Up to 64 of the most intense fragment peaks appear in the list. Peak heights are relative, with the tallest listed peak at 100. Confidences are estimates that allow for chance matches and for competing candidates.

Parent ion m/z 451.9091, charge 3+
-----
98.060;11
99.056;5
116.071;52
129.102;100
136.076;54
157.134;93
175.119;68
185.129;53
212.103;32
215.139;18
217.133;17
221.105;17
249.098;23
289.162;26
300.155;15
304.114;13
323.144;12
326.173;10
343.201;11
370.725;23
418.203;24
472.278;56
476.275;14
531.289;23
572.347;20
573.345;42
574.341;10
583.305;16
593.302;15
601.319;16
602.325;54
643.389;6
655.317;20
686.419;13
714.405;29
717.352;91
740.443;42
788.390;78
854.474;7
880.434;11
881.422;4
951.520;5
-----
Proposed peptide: STDVPNPGVSKPR, probability 0.90
Chemical formula: C57H96N18O20 | Calculated monoisotopic mass: 1352.7048 Da | Precursor error: +0.5 ppm | Share of listed intensity explained: 13% | Bonds covered: 5 of 12 | Source protein: Plakophilin-4 (Pkp4, Q68FH0) | Location: 92-104 | Organism: Mus musculus | Observed mass: 1352.705 Da | Stretches of unproven order: S1-D3, P5-N6, G8-P12
Marked peaks: 175.119 [y1]; 740.443 [y7]; 370.725 [y7++]; 476.275 [y9++]; 304.114 [b3]; 643.389 [y6]

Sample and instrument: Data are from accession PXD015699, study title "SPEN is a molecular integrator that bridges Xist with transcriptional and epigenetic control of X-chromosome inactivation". Sample species: Mus musculus. Sample details: material: nuclear extract; extract: GFP-trap immunoprecipitate. Proteolysis was carried out with trypsin. MS/MS on Q Exactive HF-X, fragmentation by HCD.